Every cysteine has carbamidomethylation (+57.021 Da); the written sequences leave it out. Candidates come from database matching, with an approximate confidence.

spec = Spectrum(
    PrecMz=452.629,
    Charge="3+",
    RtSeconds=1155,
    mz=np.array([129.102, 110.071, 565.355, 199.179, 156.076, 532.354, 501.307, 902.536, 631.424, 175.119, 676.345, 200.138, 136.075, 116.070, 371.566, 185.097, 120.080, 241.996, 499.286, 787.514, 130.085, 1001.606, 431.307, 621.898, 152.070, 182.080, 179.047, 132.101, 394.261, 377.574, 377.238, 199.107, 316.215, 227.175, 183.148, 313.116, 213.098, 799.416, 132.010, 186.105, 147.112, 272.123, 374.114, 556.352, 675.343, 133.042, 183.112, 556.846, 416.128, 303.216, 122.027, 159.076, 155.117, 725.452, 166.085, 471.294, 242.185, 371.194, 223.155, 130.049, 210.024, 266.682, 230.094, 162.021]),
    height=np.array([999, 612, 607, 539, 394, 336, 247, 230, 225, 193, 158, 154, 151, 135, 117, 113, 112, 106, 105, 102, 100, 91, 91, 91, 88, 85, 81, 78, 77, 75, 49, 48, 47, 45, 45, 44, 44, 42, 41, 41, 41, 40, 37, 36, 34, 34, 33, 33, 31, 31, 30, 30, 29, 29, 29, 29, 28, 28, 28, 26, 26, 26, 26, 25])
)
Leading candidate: LIKVDGVVTKKR
How sure: 99%
Formula: C61H114N18O16 | Monoisotopic mass: 1354.8660 Da | Explained intensity: 42% | Cleavages seen: 10 of 11 | Precursor neutral mass: 1354.865 Da | Order not fixed by the main ion series: G6-V7
Ion assignments:
ion	m/z
y1+	175.119
a2+	199.179
b2+	227.175
internal-IK	242.185
y4++	266.682
internal-VDG	272.123
y2+	303.216
y5++	316.215
internal-VDGV	371.194
y10+++	377.238
y7++	394.261
y3+	431.307
y9++	501.307
y4+	532.354
y10-H2O++	556.352
y10-NH3++	556.846
y10++	565.355
y11++	621.898
y5+	631.424
b7+	725.452
y7+	787.514
y8+	902.536
y9+	1001.606

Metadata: organism=Homo sapiens. The sample: material: urine; clinical group: healthy; extract: endogenous peptide fraction (ultrafiltrate); fraction: fraction 7-9; method: LC-MS/MS, Q Exactive. Fragmentation technique: HCD.